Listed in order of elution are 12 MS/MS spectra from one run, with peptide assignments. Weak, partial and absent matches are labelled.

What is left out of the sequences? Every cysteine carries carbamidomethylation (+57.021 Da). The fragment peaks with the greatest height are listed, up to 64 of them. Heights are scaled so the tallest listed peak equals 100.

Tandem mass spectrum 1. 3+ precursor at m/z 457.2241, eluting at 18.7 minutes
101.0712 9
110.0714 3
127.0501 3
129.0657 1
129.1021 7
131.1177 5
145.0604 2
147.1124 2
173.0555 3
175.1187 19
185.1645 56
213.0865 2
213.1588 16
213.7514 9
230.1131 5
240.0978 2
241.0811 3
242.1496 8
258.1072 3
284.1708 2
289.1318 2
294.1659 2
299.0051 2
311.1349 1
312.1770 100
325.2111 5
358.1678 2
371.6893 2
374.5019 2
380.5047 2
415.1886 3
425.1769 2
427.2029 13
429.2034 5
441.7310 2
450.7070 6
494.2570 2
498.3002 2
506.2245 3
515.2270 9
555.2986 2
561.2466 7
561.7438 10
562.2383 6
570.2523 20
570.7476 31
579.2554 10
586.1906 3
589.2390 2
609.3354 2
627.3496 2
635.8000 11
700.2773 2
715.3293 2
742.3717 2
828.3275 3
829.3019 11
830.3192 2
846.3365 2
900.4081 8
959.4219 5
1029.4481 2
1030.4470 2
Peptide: VLQEANCKN(deam)HR
Certainty: 99%
Monoisotopic mass: 1368.6568 Da
Explained intensity: 74%
Marked peaks:
mz,ion
312.1770,y2
185.1645,a2
570.7476,y9-NH3++
570.2523,y9-H2O++
175.1187,y1
213.1588,b2
427.2029,y3
635.8000,y10++
579.2554,y9++
101.0712,Q immonium
515.2270,y8++
242.1496,internal-LQ
900.4081,y7
450.7070,y7++
230.1131,internal-QE-CO
415.1886,y6++
110.0714,H immonium
258.1072,internal-QE
506.2245,y8-H2O++
240.0978,internal-QE-H2O
358.1678,y5++
1029.4481,y8
289.1318,internal-CK
715.3293,y5
555.2986,y4
294.1659,y2-H2O

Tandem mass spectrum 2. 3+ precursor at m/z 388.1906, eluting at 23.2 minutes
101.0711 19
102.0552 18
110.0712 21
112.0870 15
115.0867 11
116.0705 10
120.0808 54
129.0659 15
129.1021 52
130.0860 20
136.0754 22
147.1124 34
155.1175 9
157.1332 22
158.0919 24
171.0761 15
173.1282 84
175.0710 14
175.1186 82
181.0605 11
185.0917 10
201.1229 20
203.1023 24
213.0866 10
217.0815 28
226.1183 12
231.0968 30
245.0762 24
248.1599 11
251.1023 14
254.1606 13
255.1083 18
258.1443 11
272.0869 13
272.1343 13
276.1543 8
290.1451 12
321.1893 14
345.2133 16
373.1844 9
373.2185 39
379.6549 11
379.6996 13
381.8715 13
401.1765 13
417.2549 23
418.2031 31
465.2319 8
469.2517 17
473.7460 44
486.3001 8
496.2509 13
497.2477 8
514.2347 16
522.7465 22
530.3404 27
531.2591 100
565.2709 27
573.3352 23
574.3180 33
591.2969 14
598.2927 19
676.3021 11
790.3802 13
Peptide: TDRPQFQN(deam)R
Certainty: 95%
Monoisotopic mass: 1161.5527 Da
Explained intensity: 39%
Marked peaks:
mz,ion
531.2591,y8++
175.1186,y1
120.0808,F immonium
473.7460,y7++
418.2031,y3
217.0815,b2
565.2709,y4
158.0919,y1-NH3
522.7465,y8-NH3++
101.0711,Q immonium
598.2927,b5
112.0870,R-NH3 immonium
401.1765,y3-NH3
790.3802,y6
272.1343,y2-H2O
290.1451,y2
676.3021,y5-NH3
373.1844,b3
497.2477,internal-DRPQ
465.2319,y7-NH3++

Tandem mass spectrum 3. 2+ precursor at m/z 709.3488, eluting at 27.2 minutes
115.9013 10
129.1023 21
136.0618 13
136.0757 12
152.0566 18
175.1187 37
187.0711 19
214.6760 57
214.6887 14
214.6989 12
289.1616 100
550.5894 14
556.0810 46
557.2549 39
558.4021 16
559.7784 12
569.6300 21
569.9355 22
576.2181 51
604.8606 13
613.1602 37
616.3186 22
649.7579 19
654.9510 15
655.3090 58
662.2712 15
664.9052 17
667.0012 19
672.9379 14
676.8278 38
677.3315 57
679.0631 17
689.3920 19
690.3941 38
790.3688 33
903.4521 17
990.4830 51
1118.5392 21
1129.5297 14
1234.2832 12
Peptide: GEIQSLKEEN(deam)NR
Certainty: 98%
Monoisotopic mass: 1416.6845 Da
Explained intensity: 32%
Marked peaks:
mz,ion
289.1616,y2
990.4830,y8
175.1187,y1
790.3688,y6
616.3186,y10++
1118.5392,y9
187.0711,b2
903.4521,y7
662.2712,y5
1129.5297,b10
559.7784,y9++

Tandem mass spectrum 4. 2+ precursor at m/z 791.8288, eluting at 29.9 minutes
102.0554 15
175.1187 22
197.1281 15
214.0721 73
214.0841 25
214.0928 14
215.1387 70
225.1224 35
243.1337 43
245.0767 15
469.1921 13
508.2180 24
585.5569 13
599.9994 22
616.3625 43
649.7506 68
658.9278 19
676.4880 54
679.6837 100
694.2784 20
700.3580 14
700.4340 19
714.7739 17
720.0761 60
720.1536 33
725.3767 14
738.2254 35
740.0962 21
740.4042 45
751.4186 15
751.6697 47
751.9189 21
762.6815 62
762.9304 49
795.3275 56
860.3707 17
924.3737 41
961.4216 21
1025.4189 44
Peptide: ELEDATETADAM(ox)N(deam)R
Certainty: 95%
Monoisotopic mass: 1581.6464 Da
Explained intensity: 32%
Marked peaks:
mz,ion
215.1387,a2
795.3275,y7
1025.4189,y9
243.1337,b2
924.3737,y8
225.1224,b2-H2O
508.2180,y4
175.1187,y1
961.4216,y9-CH4SO
694.2784,y6
860.3707,y8-CH4SO
102.0554,a1
469.1921,b4-H2O

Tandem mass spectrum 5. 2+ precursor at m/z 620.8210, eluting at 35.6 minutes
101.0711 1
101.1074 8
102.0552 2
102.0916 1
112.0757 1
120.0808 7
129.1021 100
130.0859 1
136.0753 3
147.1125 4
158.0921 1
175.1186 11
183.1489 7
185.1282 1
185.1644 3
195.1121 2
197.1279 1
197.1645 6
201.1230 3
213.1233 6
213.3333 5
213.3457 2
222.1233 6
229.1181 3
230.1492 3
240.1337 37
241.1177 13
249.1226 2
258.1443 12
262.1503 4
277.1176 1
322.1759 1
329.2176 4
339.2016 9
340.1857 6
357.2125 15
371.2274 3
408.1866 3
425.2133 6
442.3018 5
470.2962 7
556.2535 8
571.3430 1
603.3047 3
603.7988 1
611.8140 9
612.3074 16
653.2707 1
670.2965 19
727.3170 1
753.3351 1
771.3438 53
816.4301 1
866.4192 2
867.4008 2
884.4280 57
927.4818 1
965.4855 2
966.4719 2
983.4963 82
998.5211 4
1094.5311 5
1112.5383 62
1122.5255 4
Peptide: KEVLTNMYSR
Certainty: 99%
Monoisotopic mass: 1239.6282 Da
Explained intensity: 73%
Marked peaks:
mz,ion
983.4963,y8
1112.5383,y9
884.4280,y7
771.3438,y6
240.1337,b2-H2O
670.2965,y5
612.3074,prec-NH3++
357.2125,b3
241.1177,b2-NH3
258.1443,b2
175.1186,y1
339.2016,b3-H2O
611.8140,prec-H2O++
101.1074,a1
556.2535,y4
470.2962,b4
425.2133,y3
340.1857,b3-NH3
1094.5311,y9-H2O
442.3018,a4
262.1503,y2
329.2176,a3
229.1181,internal-EV
201.1230,internal-EV-CO
408.1866,y3-NH3
136.0753,Y immonium
230.1492,a2
866.4192,y7-H2O
965.4855,y8-H2O
966.4719,y8-NH3
102.0552,E immonium
867.4008,y7-NH3
653.2707,y5-NH3
571.3430,b5
753.3351,y6-H2O
816.4301,b7
158.0921,y1-NH3

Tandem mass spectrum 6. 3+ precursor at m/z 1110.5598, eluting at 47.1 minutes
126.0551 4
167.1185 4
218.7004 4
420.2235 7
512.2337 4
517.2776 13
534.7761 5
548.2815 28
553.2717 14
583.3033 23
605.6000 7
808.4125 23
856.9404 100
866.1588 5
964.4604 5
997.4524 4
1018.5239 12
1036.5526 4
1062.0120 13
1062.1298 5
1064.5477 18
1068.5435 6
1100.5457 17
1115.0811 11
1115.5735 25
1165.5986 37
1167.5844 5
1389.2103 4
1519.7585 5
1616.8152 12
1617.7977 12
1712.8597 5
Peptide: APQQQPPPQQPPPPQ(deam)PPPQQPPPPPSYSPAR
Certainty: 55%
Marked peaks:
mz,ion
856.9404,y16++
1165.5986,y11
548.2815,internal-PPPQQ
1115.5735,y21++
583.3033,y11++
808.4125,y15++
1100.5457,b10
553.2717,b5
1617.7977,b15
420.2235,internal-QPPP
1068.5435,y10
1712.8597,y16
534.7761,y10++
1389.2103,y26++

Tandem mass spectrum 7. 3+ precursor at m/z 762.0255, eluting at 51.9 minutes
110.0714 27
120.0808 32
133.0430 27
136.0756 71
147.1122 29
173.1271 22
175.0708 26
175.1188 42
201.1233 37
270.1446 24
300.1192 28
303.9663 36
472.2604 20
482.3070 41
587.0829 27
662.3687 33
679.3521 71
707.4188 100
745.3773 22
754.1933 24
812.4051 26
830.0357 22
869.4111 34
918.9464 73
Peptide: SSLCVN(deam)GSHVYNEEPQPPLR
Certainty: 50%
Other candidates: SSLCVNGSHVYN(deam)EEPQPPLR (prob. 35%)
The fragments leave the site open.
Marked peaks (best match):
mz,ion
707.4188,y6
918.9464,y16++
136.0756,Y immonium
175.1188,y1
482.3070,y4
201.1233,internal-SL
869.4111,y15++
110.0714,H immonium
133.0430,C(cam) immonium
175.0708,b2
270.1446,b3-H2O
173.1271,internal-SL-CO

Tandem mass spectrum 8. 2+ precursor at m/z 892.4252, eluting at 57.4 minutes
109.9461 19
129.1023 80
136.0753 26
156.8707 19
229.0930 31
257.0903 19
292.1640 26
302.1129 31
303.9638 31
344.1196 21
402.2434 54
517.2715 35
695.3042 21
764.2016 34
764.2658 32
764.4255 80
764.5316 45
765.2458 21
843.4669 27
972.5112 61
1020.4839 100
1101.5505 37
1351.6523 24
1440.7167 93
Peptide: NNDPELEEVNLN(deam)NIR
Certainty: 95%
Monoisotopic mass: 1782.8384 Da
Explained intensity: 28%
Marked peaks:
mz,ion
972.5112,y8
402.2434,y3
1101.5505,y9
517.2715,y4
229.0930,b2
843.4669,y7
344.1196,b3

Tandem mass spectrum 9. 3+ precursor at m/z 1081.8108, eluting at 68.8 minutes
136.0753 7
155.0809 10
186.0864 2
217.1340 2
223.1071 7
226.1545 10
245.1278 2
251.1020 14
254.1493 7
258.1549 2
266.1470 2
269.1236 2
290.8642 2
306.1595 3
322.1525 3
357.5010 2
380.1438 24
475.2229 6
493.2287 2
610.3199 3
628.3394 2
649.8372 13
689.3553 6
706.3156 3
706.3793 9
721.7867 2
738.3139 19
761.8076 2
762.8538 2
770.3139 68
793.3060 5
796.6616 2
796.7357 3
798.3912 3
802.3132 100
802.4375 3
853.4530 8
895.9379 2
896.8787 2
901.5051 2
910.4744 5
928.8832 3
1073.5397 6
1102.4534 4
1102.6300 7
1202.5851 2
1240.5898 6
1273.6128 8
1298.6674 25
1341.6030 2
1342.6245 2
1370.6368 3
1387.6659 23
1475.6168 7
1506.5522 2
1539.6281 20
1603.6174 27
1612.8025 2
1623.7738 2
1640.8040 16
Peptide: FPPLGGGGGIGYEANPGVPPATM(diox)SGSMM(ox)GSDMR
Certainty: 15%
Other candidates: FPPLGGGGGIGYEANPGVPPATM(diox)SGSM(ox)MGSDMR (prob. 15%); FPPLGGGGGIGYEANPGVPPATM(diox)SGSMMGSDM(ox)R (prob. 5%)
The fragments leave the site open.
Marked peaks (best match):
mz,ion
802.3132,y15++
770.3139,y15-CH4SO++
1603.6174,y15
1387.6659,b15
1539.6281,y15-CH4SO
1640.8040,b18
155.0809,internal-PG
853.4530,b10
1273.6128,b14
136.0753,Y immonium
254.1493,internal-PGV
1073.5397,b12
793.3060,y15-H2O++
910.4744,b11
306.1595,y2
1370.6368,b15-NH3
928.8832,y18++
896.8787,y18-CH4SO++
1202.5851,b13
1612.8025,a18
1623.7738,b18-NH3
1506.5522,y14
245.1278,b2
269.1236,internal-NPG
186.0864,internal-AN
217.1340,a2
266.1470,internal-PPA

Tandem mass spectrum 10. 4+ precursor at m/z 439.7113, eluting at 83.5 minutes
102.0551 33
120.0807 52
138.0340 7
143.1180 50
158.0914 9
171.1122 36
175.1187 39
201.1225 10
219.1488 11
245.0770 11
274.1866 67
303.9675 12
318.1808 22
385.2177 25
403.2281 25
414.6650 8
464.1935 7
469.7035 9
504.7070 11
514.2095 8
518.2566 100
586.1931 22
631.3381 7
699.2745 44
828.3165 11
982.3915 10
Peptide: DEARNVFYELEDVR picked at isotope +1
Certainty: 40%
Other candidates: DEARN(deam)VFYELEDVR (prob. 40%)
The 1 Da shift has two readings: isotope or deamidation.
Marked peaks (best match):
mz,ion
518.2566,y4
274.1866,y2
120.0807,F immonium
175.1187,y1
102.0551,E immonium
245.0770,b2
158.0914,y1-NH3
631.3381,y5

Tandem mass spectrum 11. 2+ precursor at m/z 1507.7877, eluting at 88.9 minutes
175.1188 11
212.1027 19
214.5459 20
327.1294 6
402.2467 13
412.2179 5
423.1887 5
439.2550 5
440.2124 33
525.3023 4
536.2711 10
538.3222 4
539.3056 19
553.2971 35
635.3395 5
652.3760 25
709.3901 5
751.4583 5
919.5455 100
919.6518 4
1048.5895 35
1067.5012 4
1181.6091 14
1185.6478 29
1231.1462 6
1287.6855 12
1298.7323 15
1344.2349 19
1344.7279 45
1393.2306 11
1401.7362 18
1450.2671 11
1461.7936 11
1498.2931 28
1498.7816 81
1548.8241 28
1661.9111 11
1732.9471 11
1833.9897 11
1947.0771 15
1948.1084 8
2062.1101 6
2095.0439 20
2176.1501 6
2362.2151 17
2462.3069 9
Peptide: NPDILVGENDLTALSYLHEPAVLHNLR picked at isotope +1
Certainty: 99%
Monoisotopic mass: 3012.5669 Da
Explained intensity: 90%
Marked peaks:
mz,ion
919.5455,y8
1498.7816,prec-NH3++
1344.7279,y24++ 13C
1048.5895,y9
553.2971,b5
440.2124,b4
1185.6478,y10
1548.8241,y13
1498.2931,prec-H2O++
2095.0439,b19
1344.2349,y24++
539.3056,y4
212.1027,b2
1401.7362,y25++
1298.7323,y11
1947.0771,y17
1181.6091,b22++
402.2467,y3
1287.6855,y23++
1461.7936,y12
1393.2306,y25-NH3++
1661.9111,y14
1450.2671,y26++
175.1188,y1
1732.9471,y15
1833.9897,y16
536.2711,b5-NH3
2062.1101,y18
1231.1462,y22++
327.1294,b3
2176.1501,y19
439.2550,internal-PDIL
412.2179,a4
635.3395,b6-NH3
709.3901,b7
423.1887,b4-NH3
751.4583,y6
538.3222,internal-PDILV
1067.5012,b10
525.3023,a5

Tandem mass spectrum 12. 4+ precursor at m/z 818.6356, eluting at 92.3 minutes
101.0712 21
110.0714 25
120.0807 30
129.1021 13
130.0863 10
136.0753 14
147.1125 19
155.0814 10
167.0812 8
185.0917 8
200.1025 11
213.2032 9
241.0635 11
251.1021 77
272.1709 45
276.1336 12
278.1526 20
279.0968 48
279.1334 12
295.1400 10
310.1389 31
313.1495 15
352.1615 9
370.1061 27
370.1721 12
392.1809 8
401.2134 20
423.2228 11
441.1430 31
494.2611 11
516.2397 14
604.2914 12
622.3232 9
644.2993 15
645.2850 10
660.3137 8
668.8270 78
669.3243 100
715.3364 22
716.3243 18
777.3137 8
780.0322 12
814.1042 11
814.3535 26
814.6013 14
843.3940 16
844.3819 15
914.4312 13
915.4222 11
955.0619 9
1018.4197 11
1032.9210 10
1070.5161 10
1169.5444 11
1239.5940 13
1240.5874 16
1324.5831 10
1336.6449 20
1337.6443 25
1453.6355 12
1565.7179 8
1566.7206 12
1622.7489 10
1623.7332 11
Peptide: DYLGDFIEHYAQLGPSQPPDLAQAQDEPR picked at isotope +1
Certainty: 55%
Other candidates: DYLGDFIEHYAQ(deam)LGPSQPPDLAQAQDEPR (prob. 25%); DYLGDFIEHYAQLGPSQ(deam)PPDLAQAQDEPR (prob. 5%)
Marked peaks (best match):
mz,ion
669.3243,y12++ 13C
668.8270,y12++
251.1021,a2
279.0968,b2
272.1709,y2
310.1389,internal-PPD
120.0807,F immonium
1337.6443,y12 13C
110.0714,H immonium
715.3364,y6
101.0712,Q immonium
1336.6449,y12
401.2134,y3
1240.5874,y11 13C
843.3940,y7
644.2993,y5
313.1495,internal-PSQ
136.0753,Y immonium
516.2397,y4
914.4312,y8
1239.5940,y11
370.1721,internal-GPSQ
1566.7206,b13 13C
200.1025,internal-AQ
423.2228,internal-PPDL
494.2611,internal-PPDLA
155.0814,internal-GP
1324.5831,b11
1622.7489,b14
295.1400,internal-PSQ-H2O
185.0917,internal-PS
392.1809,b3
660.3137,y12-NH3++
167.0812,internal-PS-H2O
1565.7179,b13

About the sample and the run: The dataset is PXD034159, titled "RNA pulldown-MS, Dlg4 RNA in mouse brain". The material is from Mus musculus. Conditions of this sample: material: brain lysate; extract: RNA pulldown eluate (biotin elution). Proteins were digested with trypsin. Mass spectrometer: Q Exactive HF.